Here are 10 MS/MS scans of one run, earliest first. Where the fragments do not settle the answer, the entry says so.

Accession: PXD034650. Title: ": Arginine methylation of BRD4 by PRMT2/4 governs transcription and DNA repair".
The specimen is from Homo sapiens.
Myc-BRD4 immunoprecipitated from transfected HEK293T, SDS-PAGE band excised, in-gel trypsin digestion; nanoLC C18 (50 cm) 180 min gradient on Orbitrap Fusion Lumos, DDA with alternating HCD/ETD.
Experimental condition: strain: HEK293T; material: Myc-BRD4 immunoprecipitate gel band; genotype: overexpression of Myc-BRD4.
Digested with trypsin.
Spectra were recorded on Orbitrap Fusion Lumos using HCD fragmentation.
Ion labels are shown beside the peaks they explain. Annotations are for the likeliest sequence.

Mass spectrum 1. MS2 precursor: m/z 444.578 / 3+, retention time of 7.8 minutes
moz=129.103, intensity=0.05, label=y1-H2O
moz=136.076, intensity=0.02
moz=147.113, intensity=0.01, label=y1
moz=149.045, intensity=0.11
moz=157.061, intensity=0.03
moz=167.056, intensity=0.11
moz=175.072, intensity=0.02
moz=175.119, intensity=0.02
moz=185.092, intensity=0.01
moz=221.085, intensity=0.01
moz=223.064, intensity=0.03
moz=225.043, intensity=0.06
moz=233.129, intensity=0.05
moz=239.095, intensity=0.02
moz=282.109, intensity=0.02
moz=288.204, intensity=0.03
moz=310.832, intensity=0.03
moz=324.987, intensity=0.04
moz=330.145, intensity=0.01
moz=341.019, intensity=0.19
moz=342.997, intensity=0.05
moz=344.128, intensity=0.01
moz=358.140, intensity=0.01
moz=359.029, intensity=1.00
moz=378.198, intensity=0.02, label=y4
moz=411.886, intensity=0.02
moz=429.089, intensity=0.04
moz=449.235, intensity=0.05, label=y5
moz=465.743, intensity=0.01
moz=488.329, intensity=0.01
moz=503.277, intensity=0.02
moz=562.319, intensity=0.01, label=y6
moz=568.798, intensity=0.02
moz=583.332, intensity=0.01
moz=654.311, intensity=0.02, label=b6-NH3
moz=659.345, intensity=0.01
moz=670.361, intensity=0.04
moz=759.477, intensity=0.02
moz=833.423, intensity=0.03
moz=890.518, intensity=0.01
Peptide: QAEKVDVIAGSSK
Probability correct: 85%

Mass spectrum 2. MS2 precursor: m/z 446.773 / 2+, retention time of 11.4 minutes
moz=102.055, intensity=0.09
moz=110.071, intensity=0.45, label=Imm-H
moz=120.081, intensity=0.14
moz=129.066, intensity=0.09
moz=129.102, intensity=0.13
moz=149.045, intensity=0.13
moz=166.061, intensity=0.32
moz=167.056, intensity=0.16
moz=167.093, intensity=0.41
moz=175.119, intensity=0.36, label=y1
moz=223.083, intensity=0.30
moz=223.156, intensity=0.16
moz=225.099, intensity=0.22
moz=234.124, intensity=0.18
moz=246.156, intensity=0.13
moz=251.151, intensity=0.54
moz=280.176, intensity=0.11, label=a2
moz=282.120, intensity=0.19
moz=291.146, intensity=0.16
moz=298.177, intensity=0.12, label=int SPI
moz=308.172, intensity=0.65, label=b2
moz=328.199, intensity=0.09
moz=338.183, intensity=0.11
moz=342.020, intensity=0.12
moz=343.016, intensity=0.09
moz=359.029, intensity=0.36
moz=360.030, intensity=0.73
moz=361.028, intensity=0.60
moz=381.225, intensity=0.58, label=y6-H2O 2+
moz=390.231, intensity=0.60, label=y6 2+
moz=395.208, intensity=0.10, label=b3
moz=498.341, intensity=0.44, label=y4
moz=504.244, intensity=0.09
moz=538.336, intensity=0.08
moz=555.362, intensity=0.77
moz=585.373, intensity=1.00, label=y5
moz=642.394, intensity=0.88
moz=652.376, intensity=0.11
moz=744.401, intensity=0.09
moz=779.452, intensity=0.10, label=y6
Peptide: IH[+57.0215]SPIIR
Probability correct: 25%

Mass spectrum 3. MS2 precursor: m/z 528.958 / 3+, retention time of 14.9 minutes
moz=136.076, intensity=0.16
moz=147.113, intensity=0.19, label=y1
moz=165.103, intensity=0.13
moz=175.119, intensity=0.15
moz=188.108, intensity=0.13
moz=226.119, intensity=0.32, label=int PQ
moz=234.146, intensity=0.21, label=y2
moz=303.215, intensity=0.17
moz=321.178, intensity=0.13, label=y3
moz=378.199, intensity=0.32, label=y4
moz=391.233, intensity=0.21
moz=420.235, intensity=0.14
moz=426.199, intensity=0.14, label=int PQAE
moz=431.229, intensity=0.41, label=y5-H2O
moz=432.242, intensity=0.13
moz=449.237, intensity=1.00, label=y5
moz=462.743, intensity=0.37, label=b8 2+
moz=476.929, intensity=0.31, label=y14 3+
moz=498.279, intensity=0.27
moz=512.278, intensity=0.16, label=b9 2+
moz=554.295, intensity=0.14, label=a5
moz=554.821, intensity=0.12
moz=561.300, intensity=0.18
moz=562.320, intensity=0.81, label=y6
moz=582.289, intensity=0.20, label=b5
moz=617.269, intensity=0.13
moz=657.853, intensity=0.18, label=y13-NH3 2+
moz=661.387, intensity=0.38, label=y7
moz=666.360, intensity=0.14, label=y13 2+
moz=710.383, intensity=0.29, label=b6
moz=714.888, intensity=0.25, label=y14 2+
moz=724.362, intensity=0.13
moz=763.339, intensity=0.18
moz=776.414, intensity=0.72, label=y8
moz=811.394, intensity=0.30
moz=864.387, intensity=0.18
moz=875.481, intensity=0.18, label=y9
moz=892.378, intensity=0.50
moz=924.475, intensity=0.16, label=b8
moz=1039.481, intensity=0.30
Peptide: [+27.9949]-KPQAEKVDVIAGSSK
Probability correct: 85%

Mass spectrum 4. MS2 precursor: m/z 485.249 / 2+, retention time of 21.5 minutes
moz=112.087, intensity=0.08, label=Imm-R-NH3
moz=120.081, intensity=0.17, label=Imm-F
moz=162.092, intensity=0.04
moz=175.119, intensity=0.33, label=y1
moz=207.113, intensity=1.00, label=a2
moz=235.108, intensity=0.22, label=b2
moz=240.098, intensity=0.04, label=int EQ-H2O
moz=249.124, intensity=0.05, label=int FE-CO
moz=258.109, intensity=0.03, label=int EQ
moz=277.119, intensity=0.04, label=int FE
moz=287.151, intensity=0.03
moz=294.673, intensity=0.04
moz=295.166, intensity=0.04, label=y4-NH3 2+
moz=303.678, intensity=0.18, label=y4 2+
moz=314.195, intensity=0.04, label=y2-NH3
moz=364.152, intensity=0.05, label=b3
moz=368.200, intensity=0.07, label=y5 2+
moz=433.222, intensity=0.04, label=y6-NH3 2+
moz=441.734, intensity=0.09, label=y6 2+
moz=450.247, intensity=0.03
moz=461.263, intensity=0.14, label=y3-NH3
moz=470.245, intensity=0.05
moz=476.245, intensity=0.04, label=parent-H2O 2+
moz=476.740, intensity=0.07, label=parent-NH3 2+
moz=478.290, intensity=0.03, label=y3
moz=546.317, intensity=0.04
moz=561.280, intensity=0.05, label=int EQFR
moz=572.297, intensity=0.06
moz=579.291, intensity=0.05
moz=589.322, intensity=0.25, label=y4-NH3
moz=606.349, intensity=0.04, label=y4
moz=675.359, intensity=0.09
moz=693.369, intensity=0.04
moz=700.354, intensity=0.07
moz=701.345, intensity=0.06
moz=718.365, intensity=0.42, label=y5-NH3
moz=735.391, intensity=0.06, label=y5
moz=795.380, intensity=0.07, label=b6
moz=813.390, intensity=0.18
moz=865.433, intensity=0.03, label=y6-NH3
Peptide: SFEQFRR
Probability correct: 99%

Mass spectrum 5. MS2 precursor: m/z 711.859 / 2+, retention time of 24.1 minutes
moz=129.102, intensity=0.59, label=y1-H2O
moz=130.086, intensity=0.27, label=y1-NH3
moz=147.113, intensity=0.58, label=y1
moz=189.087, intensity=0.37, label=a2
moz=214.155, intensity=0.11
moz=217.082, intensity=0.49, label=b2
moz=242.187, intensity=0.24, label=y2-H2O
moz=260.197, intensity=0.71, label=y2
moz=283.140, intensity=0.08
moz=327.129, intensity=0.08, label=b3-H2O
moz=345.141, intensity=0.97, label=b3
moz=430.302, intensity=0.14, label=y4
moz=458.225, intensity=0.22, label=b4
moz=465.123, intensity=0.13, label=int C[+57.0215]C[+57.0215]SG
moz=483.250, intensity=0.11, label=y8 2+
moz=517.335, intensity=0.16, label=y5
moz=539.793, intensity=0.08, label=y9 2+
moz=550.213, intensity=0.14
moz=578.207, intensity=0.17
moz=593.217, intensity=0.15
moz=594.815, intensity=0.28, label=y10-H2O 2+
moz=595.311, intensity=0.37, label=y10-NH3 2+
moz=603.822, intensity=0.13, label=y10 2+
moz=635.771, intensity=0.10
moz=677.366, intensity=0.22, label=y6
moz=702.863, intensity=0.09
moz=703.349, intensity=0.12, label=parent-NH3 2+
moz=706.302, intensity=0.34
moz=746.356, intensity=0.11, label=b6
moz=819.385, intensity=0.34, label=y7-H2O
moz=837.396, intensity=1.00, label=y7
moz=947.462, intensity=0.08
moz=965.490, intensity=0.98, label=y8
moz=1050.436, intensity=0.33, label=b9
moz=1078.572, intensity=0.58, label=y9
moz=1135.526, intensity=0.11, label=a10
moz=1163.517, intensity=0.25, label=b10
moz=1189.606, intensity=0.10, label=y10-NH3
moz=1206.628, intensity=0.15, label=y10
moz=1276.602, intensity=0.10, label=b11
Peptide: SEQLKC[+57.0215]C[+57.0215]SGILK
Probability correct: 99%

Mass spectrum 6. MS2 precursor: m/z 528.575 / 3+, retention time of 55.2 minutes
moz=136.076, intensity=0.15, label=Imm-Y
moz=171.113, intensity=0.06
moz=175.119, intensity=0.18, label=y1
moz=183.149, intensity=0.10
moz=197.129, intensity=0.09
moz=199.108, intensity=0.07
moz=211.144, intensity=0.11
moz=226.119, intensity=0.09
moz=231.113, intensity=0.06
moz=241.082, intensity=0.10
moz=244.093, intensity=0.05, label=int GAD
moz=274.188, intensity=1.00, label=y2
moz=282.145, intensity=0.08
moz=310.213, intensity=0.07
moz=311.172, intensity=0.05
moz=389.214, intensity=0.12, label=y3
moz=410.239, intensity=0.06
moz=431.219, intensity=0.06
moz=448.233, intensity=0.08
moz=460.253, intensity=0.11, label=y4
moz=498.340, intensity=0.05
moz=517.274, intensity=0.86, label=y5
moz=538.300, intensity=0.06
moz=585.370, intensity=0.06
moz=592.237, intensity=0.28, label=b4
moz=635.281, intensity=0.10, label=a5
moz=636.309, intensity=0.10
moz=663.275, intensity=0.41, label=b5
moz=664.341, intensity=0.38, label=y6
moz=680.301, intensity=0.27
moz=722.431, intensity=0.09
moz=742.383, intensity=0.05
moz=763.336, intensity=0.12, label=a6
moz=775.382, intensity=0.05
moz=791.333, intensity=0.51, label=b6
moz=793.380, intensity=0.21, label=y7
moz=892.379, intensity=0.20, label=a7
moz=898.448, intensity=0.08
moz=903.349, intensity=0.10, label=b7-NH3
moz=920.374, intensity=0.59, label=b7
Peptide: [+27.9949]-EYRDAQEFGADVR
Probability correct: 80%

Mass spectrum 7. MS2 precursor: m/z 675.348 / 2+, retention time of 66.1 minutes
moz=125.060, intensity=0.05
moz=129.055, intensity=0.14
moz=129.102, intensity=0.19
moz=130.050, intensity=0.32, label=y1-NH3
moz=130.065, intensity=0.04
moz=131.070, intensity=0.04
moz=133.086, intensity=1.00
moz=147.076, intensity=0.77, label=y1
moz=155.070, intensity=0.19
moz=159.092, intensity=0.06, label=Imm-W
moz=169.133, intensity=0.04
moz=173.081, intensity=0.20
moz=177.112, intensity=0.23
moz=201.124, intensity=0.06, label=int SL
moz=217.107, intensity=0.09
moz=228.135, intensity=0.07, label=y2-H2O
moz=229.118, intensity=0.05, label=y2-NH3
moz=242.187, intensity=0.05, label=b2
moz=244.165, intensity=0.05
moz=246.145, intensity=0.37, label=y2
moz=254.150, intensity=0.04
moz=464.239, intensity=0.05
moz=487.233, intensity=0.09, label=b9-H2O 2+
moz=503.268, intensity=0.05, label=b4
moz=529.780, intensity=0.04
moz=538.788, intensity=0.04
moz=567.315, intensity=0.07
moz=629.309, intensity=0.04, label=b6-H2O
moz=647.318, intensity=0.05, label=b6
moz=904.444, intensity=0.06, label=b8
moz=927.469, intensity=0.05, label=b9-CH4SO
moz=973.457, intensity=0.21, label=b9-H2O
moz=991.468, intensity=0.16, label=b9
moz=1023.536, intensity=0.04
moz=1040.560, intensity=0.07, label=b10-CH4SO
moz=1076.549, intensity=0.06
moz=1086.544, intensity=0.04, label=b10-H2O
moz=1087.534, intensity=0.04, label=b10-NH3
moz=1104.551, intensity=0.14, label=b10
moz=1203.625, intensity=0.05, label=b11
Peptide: IKNM[+15.9949]GSWASLVQ
Probability correct: 99%

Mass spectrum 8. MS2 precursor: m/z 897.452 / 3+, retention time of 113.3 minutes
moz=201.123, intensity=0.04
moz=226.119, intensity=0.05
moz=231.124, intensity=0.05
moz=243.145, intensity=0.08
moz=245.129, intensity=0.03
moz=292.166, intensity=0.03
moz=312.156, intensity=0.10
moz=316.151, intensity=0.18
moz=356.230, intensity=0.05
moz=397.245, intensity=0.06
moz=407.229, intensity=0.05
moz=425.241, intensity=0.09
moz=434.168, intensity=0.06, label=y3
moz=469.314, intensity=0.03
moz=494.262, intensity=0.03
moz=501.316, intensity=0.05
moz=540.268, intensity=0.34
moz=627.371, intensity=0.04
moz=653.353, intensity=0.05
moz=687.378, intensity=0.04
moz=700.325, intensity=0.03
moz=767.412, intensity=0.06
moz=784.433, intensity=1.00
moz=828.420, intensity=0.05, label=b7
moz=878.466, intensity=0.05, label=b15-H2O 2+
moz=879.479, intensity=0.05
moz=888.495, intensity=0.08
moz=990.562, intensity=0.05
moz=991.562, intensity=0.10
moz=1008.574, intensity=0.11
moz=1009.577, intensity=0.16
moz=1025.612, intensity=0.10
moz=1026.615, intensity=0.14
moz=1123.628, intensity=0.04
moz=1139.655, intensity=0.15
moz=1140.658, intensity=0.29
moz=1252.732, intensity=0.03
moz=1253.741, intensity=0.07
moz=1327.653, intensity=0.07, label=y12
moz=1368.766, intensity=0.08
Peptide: KHAAYAWPFYKPVDVEALGLHDY
Probability correct: 60%

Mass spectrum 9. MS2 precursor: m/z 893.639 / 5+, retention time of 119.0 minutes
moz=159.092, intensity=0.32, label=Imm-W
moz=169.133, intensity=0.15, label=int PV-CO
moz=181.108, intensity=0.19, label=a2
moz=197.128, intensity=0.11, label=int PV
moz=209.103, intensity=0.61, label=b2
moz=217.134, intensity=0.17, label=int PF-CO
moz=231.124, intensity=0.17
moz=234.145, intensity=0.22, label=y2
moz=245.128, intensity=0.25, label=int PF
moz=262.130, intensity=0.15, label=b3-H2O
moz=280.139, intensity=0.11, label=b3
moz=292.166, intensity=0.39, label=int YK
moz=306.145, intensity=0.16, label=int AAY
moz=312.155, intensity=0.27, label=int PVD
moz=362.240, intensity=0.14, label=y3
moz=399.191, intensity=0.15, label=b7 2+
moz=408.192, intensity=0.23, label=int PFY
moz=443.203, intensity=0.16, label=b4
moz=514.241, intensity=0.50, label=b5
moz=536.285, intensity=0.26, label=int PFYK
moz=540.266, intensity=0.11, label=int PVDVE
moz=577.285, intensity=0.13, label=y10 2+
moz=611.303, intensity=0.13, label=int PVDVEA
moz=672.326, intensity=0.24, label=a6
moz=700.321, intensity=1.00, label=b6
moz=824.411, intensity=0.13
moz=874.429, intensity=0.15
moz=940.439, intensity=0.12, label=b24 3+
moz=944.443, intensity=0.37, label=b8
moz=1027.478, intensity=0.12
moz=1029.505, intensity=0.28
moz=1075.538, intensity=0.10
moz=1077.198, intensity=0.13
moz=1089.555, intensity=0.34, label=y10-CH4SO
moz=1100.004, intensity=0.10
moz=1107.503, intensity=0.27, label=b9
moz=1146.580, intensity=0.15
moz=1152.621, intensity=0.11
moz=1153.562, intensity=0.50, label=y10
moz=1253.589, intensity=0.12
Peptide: HAAYAWPFYKPVDVEALGLHDYC[+57.0215]DIIKHPMDM[+15.9949]STIKSK at M+1
Probability correct: 60%
Next best: HAAYAWPFYKPVDVEALGLHDYC[+57.0215]DIIKHPM[+15.9949]DMSTIKSK at M+1, 30%
The fragments leave the site open.

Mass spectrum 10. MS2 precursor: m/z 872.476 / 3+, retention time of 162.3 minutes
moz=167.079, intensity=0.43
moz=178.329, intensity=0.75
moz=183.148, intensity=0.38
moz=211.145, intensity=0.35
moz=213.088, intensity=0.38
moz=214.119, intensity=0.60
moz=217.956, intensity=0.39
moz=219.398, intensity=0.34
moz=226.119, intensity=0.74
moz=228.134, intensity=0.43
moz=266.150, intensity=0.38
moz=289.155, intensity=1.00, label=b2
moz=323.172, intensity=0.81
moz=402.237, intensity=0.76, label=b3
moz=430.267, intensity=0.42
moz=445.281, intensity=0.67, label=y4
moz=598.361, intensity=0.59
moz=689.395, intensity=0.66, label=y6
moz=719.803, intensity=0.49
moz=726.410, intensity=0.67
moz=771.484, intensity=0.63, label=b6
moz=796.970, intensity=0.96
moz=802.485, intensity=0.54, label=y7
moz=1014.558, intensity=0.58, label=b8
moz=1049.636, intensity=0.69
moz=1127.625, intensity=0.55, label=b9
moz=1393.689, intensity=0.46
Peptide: [+27.9949]-LFLQKINELPTEETEIMIVQAK
Probability correct: 40%